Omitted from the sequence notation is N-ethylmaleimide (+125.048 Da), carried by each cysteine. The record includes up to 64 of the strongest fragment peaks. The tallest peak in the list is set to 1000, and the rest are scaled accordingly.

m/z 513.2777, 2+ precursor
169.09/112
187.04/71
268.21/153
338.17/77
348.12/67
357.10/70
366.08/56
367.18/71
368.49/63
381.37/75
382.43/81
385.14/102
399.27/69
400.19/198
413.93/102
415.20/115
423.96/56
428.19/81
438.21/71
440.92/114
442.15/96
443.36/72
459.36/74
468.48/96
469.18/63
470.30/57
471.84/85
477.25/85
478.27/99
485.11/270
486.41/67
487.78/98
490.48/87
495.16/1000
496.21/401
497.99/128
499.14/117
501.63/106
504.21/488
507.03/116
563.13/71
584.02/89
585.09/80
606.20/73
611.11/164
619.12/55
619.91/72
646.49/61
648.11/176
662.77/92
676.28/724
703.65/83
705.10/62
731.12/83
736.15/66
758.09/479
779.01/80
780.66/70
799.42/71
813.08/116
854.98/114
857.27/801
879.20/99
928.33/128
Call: PAVFLGYMK
How sure: firm
Molecular formula: C50H76N10O11S
Theoretical neutral mass: 1024.5416 Da
Mass error: -0.7 ppm
Matched intensity: 30%
Bond coverage: 7 of 8
Residues whose order the peaks leave open: Y7-M8
Explained peaks: b2 at 169.09, b3 at 268.21, b4 at 415.20, y3-NH3 at 423.96, y3 at 440.92, y4 at 497.99, parent-H2O++ at 504.21, y5 at 611.11, y6 at 758.09, y7 at 857.27, b8 at 879.20, y8 at 928.33

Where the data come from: For digestion, trypsin was used. Acquisition details: instrument Orbitrap Fusion Lumos, fragmentation CID. Fragment m/z values are accurate only to about 0.5.